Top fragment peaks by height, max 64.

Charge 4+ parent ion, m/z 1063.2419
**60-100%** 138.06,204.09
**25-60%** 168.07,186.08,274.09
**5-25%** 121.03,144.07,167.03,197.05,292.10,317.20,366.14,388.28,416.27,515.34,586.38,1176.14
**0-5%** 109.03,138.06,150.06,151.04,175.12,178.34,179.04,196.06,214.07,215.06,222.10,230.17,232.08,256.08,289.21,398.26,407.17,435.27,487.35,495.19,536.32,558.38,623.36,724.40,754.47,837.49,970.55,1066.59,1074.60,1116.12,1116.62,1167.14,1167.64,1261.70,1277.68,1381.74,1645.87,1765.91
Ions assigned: 175.12 y1 | 435.27 y3 | 536.32 y4 | 623.36 y5 | 724.40 y6 | 837.49 y7 | 317.20 b1 | 416.27 b2 | 515.34 b3 | 586.38 b4 | 754.47 b6 | 970.55 b8 | 398.26 b2-H2O | 289.21 a1 | 388.28 a2 | 487.35 a3 | 558.38 a4 | 138.06 HexNAc fragment | 144.07 HexNAc fragment | 168.07 HexNAc-2H2O | 186.08 HexNAc-H2O | 204.09 HexNAc | 366.14 HexHexNAc | 1074.60 Y0++ | 1176.14 Y1++ | 1277.68 Y2++ | 230.17 intact tag
Shortlist:
  (tmt)-SVVAPATDGGLNLTSTFLR with an N-glycan of about 2102 Da, composition not settled (very likely, 90%)
Precursor neutral mass: 4248.938 Da

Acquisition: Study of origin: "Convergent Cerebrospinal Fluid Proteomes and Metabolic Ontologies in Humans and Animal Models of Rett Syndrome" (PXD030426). Organisms in this study: Homo sapiens and Rattus norvegicus. Digest: trypsin. Instrument: Orbitrap Fusion Lumos (fragmentation by HCD).